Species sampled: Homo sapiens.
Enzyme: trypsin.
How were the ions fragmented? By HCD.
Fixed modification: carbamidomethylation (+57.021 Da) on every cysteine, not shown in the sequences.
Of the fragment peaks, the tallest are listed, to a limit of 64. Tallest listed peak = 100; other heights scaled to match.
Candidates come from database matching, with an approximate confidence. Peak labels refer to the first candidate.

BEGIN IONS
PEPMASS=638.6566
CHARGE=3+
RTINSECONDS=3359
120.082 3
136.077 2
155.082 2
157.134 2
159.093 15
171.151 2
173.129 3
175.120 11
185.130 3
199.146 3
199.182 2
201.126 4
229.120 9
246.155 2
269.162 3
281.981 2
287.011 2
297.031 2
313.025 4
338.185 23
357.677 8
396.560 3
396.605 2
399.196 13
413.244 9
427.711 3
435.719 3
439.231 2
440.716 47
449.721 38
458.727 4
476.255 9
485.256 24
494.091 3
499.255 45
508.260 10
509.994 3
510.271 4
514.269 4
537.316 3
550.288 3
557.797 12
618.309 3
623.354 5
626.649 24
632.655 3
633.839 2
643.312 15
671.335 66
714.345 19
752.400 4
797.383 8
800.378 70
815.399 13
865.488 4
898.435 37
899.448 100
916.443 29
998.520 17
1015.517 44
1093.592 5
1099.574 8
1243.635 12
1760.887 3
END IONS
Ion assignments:
mz,ion
175.12,y(1) +R
338.19,y(2) +Y
485.26,y(3) +F
671.34,y(4) +W
800.38,y(5) +E
899.45,y(6) +V
998.52,y(7) +V
1099.57,y(8) +T
550.29,y(8)++
514.27,b(4)
643.31,b(5) +E
714.35,b(6) +A
357.68,b(6)++
815.40,b(7) +T
916.44,b(8) +T
458.73,b(8)++
1015.52,b(9) +V
508.26,b(9)++
557.80,b(10)++ +V
1243.64,b(11) +E
797.38,b(7)-H2O
399.20,b(7)-H2O++
898.44,b(8)-H2O
449.72,b(8)-H2O++
499.26,b(9)-H2O++
632.66,precursor-H2O+++
171.15,internal-VV-CO
173.13,internal-TV-CO
199.15,internal-VV
201.13,internal-TV
229.12,internal-EV
120.08,immonium F
136.08,immonium Y
159.09,immonium W
Top candidate: REEVEATTVVEWFYR
Chance of being right: 0.99
Molecular formula: C87H128N22O27
Error: +8.4 ppm
Intensity explained: 80%
Bond coverage: 11 of 14
Protein: Sodium channel regulatory subunit beta-3 (SCN3B, Q9NY72)
Residues: 51-65
Protein's organism: Homo sapiens
Measured neutral mass: 1912.948 Da
Order taken from the database: R1-V4